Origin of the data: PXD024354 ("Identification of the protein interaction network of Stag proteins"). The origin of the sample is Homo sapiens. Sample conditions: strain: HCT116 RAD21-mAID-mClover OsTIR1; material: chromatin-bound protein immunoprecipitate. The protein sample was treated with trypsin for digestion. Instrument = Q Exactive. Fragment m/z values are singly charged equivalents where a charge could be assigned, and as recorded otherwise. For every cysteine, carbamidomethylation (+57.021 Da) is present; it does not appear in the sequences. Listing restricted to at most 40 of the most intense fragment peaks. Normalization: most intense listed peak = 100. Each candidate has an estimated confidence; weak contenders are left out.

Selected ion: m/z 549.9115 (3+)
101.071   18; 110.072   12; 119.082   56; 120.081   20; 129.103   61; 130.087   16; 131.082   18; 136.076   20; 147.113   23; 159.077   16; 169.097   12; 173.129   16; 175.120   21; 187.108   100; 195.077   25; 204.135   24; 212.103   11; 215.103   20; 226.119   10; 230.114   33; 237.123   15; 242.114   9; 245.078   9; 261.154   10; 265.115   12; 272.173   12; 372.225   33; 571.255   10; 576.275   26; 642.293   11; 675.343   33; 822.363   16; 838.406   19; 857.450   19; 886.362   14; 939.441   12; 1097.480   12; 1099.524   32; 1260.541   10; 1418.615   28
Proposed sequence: TQASSSFQDSSQPAGK + a sodium ion in place of a proton (+21.982 Da) (site open)
Est. probability: 0.40
Measured neutral mass: 1646.713 Da
Matched peaks: 101.071 [imm(Q)], 120.081 [imm(F)], 129.103 [y1-H2O], 130.087 [y1-NH3], 147.113 [y1], 187.108 [y2-NH3], 204.135 [y2], 212.103 [b2-H2O], 226.119 [internal PAG], 230.114 [b2], 372.225 [y4], 1260.541 [y12], 1418.615 [y14]